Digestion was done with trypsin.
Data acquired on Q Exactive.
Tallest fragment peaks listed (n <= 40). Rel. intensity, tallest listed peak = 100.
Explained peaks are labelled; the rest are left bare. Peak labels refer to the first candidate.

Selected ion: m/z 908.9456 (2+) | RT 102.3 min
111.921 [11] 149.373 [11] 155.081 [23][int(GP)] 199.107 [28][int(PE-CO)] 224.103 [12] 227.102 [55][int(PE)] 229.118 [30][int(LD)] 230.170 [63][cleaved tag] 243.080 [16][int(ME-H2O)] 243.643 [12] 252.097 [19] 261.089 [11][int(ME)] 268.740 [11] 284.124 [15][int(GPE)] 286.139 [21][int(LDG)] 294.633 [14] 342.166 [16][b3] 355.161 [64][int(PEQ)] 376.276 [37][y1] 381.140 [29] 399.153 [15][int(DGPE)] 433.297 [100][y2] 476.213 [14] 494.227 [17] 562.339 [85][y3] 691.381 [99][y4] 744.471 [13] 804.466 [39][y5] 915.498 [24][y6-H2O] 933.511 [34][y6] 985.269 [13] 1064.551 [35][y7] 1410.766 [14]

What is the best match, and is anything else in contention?
[+42.0106]-ALDGPEQMELEEGK[+229.1629] (99%)

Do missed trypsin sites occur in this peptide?
Zero.

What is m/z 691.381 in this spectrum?
Peak at m/z 691.381, assigned y4: the last 4 residues (EEGK), charge 1+.

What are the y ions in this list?
y1, y2, y3, y4, y5, y6 and y7.